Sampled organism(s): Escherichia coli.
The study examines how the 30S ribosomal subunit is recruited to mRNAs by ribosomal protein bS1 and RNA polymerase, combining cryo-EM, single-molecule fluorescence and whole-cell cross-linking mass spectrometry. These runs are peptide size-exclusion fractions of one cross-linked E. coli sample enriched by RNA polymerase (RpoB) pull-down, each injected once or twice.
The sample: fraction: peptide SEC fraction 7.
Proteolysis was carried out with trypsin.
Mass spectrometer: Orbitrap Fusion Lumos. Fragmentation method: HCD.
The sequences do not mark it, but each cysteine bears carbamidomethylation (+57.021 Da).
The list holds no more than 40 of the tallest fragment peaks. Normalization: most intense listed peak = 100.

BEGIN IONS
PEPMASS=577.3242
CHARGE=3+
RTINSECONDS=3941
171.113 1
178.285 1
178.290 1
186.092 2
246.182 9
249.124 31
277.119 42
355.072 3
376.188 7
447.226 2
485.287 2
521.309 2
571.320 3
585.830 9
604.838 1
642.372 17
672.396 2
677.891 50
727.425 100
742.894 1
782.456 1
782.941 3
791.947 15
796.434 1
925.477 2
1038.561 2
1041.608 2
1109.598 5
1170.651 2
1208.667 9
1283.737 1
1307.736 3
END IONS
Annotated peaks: 246.182 [y2 +VK]; 672.396 [y6]; 1041.608 [y9 +NVR]; 521.309 [y9++]; 1170.651 [y10 +E]; 585.830 [y10++]; 1283.737 [y11 +L]; 642.372 [y11++]; 677.891 [y12++ +A]; 727.425 [y13++ +V]; 485.287 [y13+++]; 791.947 [y14++ +E]; 277.119 [b2 +FE]; 376.188 [b3 +V]; 447.226 [b4 +A]; 742.894 [b13++]; 782.941 [y14-H2O++]; 249.124 [a2]; 571.320 [parent-H2O+++]; 171.113 [internal VA]
What it could be:
1. FEVALENVRPTVEVK: 0.99
Mods: none
Elemental formula: C78H128N20O24
Monoisotopic mass: 1728.9410 Da
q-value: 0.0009
Protein match: Small ribosomal subunit protein uS7 (rpsG, P66607)
Protein positions: 62-76
Observed mass: 1728.951 Da